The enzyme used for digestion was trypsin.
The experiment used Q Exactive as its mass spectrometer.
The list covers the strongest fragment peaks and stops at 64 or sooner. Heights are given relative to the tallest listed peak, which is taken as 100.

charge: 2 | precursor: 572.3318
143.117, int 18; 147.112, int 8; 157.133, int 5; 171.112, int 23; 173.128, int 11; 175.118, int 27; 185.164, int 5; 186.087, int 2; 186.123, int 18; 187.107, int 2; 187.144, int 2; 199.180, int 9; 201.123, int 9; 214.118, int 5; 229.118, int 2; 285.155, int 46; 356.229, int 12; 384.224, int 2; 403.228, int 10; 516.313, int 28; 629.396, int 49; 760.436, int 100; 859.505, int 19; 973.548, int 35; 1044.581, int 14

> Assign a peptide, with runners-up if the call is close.
VANVMLIVER - almost certain

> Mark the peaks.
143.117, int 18 [a2+]; 147.112, int 8 [n/a]; 157.133, int 5 [n/a]; 171.112, int 23 [b2+]; 173.128, int 11 [n/a]; 175.118, int 27 [y1+]; 185.164, int 5 [n/a]; 186.087, int 2 [internal AN]; 186.123, int 18 [internal NV-CO]; 187.107, int 2 [n/a]; 187.144, int 2 [n/a]; 199.180, int 9 [n/a]; 201.123, int 9 [internal VE-CO]; 214.118, int 5 [internal NV]; 229.118, int 2 [internal VE]; 285.155, int 46 [b3+]; 356.229, int 12 [a4+]; 384.224, int 2 [b4+]; 403.228, int 10 [y3+]; 516.313, int 28 [y4+]; 629.396, int 49 [y5+]; 760.436, int 100 [y6+]; 859.505, int 19 [y7+]; 973.548, int 35 [y8+]; 1044.581, int 14 [y9+]